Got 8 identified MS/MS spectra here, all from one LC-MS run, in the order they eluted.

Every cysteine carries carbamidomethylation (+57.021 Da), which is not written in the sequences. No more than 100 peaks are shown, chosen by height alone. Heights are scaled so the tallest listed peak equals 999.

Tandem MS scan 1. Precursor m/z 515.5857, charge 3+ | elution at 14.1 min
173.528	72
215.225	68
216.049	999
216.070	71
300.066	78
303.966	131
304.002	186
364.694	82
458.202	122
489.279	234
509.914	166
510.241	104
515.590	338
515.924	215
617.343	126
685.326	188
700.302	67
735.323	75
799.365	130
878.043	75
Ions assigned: precursor+++ at 515.590 | y4 at 489.279 | precursor+++ M+1 at 515.924 | b6 at 685.326 | precursor-NH3+++ at 509.914 | b7 at 799.365 | y5 at 617.343 | b4 at 458.202 | y6-H2O++ at 364.694
Top candidate: DRGELNNEQGERK (confidence 90%)
Mods: none
Explained intensity: 45%
From protein: Sodium/potassium-transporting ATPase subunit beta (ATP1B1, G3MWR4)
Position in protein: 135-147
Species: Bos taurus

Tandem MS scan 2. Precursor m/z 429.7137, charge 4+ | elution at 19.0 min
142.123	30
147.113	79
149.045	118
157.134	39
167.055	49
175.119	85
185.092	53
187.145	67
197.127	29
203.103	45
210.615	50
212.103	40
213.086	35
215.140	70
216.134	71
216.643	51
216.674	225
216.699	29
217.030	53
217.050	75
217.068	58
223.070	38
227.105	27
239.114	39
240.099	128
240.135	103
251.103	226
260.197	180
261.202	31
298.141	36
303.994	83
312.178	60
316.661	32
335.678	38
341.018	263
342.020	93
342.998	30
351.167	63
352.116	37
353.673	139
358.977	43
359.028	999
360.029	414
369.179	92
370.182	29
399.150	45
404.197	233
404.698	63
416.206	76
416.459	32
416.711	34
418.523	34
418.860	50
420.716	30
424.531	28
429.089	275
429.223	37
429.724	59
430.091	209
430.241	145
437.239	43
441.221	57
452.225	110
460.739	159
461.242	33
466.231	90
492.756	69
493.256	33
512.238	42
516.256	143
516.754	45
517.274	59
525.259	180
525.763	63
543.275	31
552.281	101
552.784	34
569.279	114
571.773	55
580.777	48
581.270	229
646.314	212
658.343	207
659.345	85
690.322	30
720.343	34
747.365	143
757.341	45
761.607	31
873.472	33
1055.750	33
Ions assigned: y6 at 658.343 | y2 at 260.197 | b10-H2O++ at 569.279 | b2-H2O at 240.135 | y10++ at 552.281 | b3-H2O at 369.179 | b4-H2O at 466.231 | y6 M+1 at 659.345 | y1 at 147.113 | y9-H2O++ at 492.756 | b3-H2O++ at 185.092 | y8++ at 437.239 | b5-H2O++ at 298.141 | y10++ M+1 at 552.784 | y8 at 873.472 | y9-H2O++ M+1 at 493.256 | y2 M+1 at 261.202 | y5-H2O at 543.275 | b3-H2O M+1 at 370.182
Top candidate: EKEPETESKPGEDLK (confidence 90%)
Mods: none
Explained intensity: 17%
From protein: Microtubule-associated protein (MAP2, F1MEW3)
Position in protein: 344-358
Species: Bos taurus

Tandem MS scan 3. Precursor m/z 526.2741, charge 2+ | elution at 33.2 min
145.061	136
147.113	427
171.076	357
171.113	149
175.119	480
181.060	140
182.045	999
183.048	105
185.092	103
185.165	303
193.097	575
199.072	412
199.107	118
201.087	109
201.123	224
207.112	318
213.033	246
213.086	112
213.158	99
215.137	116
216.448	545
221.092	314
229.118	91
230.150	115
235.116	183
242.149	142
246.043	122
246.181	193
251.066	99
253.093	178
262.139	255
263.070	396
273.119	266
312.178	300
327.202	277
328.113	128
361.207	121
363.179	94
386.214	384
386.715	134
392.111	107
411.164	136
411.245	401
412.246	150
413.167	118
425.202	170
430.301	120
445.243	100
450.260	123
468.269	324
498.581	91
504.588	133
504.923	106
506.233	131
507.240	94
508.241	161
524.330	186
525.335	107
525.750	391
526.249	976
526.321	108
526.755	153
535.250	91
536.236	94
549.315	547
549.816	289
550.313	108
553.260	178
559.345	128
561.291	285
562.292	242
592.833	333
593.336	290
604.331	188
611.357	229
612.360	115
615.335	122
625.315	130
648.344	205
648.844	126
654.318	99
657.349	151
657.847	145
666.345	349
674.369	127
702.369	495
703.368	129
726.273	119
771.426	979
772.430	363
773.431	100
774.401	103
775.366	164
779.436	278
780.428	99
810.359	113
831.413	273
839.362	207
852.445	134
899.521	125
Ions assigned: y1 at 147.113 | y5 at 666.345 | y6 at 779.436 | b3 at 273.119 | y2 at 262.139 | y4 at 553.260 | y3 at 425.202 | b2 at 145.061 | y7-H2O++ at 445.243 | y4-NH3 at 536.236 | y4-H2O at 535.250
Top candidate: SGQIIQYDK (confidence 90%)
Mods: none
Explained intensity: 10%
From protein: Probable E3 ubiquitin-protein ligase HERC4 (HERC4, A0A3Q1LS42)
Position in protein: 631-639
Species: Bos taurus

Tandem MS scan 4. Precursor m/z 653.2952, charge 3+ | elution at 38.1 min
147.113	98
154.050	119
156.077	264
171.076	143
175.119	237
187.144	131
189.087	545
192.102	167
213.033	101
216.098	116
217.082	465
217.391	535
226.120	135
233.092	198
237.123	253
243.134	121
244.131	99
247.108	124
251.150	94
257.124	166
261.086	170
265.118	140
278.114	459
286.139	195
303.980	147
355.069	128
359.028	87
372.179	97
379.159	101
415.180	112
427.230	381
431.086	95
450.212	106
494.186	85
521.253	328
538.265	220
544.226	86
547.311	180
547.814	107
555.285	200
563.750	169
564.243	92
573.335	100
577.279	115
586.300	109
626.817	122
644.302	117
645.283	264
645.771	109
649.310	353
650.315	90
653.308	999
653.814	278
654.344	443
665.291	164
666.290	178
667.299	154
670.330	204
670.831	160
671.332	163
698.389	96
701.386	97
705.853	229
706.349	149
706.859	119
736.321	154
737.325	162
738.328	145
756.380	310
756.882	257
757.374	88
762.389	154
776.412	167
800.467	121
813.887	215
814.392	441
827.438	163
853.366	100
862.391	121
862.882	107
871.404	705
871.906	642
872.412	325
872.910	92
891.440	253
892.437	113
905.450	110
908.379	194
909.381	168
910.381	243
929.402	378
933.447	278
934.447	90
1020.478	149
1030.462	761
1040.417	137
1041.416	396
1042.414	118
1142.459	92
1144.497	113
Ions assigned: y16++ at 871.404 | y16++ M+1 at 871.906 | a2 at 189.087 | b2 at 217.082 | y16++ M+2 at 872.412 | y14++ at 756.380 | y14++ M+1 at 756.882 | y1 at 175.119 | y13++ at 705.853 | y15++ at 813.887 | y12++ at 670.330 | y12++ M+2 at 671.332 | y12++ M+1 at 670.831 | y13++ M+1 at 706.349 | y11++ at 626.817 | y7 at 800.467 | y16-H2O++ at 862.391 | int. ASG at 216.098 | y5 at 573.335 | y6 at 701.386 | y16++ M+3 at 872.910
Top candidate: SEDDTASGEHEVQIEGVR (confidence 99%)
Mods: none
Explained intensity: 26%
From protein: Synaptic vesicle 2-related protein (SVOP, Q1JP63)
Position in protein: 25-42
Species: Bos taurus
Likely also present: GDLEELQAQM(+15.99)R (2+, m/z 653.31): b3 at 286.139 | b4 at 415.180 | y3 at 450.212 | y4 at 521.253 | b5 at 544.226 | y5 at 649.310 | y6 at 762.389 | y7 at 891.440 | y8 at 1020.478

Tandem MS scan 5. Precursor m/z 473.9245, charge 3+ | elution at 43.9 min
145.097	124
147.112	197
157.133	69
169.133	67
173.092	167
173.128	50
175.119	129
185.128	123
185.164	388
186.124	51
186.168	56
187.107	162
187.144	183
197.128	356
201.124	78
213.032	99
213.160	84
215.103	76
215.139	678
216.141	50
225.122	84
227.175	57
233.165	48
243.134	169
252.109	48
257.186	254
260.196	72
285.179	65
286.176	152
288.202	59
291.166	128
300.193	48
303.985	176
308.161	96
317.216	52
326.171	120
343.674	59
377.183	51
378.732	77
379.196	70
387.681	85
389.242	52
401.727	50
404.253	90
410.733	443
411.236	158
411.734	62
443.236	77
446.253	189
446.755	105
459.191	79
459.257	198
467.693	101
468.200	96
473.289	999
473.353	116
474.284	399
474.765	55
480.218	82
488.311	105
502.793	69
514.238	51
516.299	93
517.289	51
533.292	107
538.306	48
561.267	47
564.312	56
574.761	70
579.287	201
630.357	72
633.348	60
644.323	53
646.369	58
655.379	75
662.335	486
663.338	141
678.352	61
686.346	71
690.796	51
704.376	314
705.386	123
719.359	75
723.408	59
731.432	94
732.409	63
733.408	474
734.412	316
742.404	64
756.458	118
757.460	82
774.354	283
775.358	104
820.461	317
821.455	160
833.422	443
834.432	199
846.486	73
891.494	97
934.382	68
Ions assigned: b5 at 579.287 | y4 at 459.257 | y1 at 147.112 | y3-NH3++ at 173.092 | b4 at 480.218 | y6 at 655.379 | y7 at 742.404 | b6 at 678.352 | y12-NH3++ at 633.348 | b2 at 252.109 | b5-H2O at 561.267
Top candidate: HNLDVVSPVPTNK (confidence 90%)
Mods: none
Explained intensity: 9%
From protein: Rho GTPase-activating protein 5 (ARHGAP5, E1BM23)
Position in protein: 759-771
Species: Bos taurus

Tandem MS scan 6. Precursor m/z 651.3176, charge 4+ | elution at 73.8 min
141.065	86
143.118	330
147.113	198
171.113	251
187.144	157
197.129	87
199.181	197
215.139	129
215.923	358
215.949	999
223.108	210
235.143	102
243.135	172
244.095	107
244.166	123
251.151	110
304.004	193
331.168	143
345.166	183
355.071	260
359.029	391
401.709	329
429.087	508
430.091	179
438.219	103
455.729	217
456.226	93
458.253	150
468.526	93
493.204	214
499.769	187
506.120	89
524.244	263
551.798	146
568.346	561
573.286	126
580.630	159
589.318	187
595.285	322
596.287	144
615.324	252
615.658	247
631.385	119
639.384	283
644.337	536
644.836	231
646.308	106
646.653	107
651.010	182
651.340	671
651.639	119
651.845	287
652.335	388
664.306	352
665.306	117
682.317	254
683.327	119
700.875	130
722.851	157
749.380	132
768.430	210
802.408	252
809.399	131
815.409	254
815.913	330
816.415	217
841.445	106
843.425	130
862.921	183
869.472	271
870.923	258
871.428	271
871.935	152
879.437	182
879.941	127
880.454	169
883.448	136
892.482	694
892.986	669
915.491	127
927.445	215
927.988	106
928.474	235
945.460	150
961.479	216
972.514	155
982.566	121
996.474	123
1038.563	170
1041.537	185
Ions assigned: y11++ at 644.337 | b7-H2O at 664.306 | y14++ M+1 at 815.913 | b6 at 595.285 | y15-NH3++ M+1 at 871.428 | b5 at 524.244 | y15-NH3++ at 870.923 | b7 at 682.317 | y14++ at 815.409 | y11++ M+1 at 644.836 | y14++ M+2 at 816.415 | y1 at 147.113 | y15++ at 879.437 | y15-NH3++ M+2 at 871.935 | y9++ at 551.798 | b6 M+1 at 596.287 | y13-NH3++ at 749.380 | y12++ at 700.875 | y7-NH3 at 843.425 | y15++ M+1 at 879.941 | y5 at 631.385 | b7-H2O M+1 at 665.306
Top candidate: HSAEVASYQDNIGQLENDLRNTK (confidence 90%)
Mods: none
Explained intensity: 24%
From protein: Alpha-internexin (INA, Q08DH7)
Position in protein: 347-369
Species: Bos taurus

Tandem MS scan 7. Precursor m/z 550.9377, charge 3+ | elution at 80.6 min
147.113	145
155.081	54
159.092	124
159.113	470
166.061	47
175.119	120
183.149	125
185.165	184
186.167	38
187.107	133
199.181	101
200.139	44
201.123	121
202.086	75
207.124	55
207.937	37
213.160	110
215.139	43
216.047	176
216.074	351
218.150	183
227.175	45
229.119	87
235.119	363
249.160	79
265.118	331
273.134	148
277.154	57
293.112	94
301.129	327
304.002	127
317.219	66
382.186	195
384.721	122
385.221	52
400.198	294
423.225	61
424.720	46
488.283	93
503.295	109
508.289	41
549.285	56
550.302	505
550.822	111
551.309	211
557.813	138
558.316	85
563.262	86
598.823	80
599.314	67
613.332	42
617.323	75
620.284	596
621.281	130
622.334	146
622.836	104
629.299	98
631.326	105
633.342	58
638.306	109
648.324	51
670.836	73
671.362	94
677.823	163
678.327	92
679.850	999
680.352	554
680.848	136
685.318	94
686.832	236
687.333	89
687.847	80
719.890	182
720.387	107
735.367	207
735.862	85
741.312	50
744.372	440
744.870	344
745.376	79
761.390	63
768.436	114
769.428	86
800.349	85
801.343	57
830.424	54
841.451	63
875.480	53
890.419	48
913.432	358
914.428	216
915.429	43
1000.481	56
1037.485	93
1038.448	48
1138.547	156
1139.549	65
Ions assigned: y11++ at 679.850 | y11++ M+1 at 680.352 | y12++ at 744.372 | y12++ M+1 at 744.870 | a2 at 265.118 | y12-H2O++ at 735.367 | y10++ at 622.334 | y9++ at 557.813 | y11++ M+2 at 680.848 | y1 at 175.119 | y10++ M+1 at 622.836 | b2 at 293.112 | y4 at 488.283 | y12-H2O++ M+1 at 735.862 | y9++ M+1 at 558.316 | y12++ M+2 at 745.376 | y5 at 617.323 | y11-H2O++ at 670.836 | y5-H2O at 599.314 | y7-H2O at 841.451 | int. EVR at 385.221 | y10-H2O++ at 613.332 | y8++ at 508.289
Top candidate: YEDEVRELEEALR (confidence 99%)
Mods: none
Explained intensity: 31%
From protein: Synemin (SYNM, E1BIS6)
Position in protein: 279-291
Species: Bos taurus

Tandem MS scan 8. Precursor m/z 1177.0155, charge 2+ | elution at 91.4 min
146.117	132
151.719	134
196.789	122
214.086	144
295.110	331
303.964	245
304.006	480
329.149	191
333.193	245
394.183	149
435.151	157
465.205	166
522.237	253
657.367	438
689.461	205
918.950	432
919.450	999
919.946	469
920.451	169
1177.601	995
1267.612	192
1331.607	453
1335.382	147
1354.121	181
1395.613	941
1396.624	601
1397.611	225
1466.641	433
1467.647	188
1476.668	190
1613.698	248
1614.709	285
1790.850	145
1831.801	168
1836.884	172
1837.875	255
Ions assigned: y12 at 1395.613 | y12 M+1 at 1396.624 | y12-CH4SO at 1331.607 | y13 at 1466.641 | b2 at 295.110 | y14 M+1 at 1614.709 | b4 at 522.237 | y14 at 1613.698 | y2 at 333.193 | y13 M+1 at 1467.647 | y16 at 1831.801 | b3 at 394.183
Top candidate: FM(+15.99)VQSMFAPTDTSDM(+15.99)EAVWK (confidence 90%)
Mods: oxidation on M2 and oxidation on M15
Explained intensity: 38%

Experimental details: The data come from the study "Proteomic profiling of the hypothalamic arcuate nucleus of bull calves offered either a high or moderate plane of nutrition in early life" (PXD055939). Taxon: Bos taurus. Proteolytic enzyme: trypsin. Fragmentation was carried out by HCD, with Q Exactive HF as the instrument.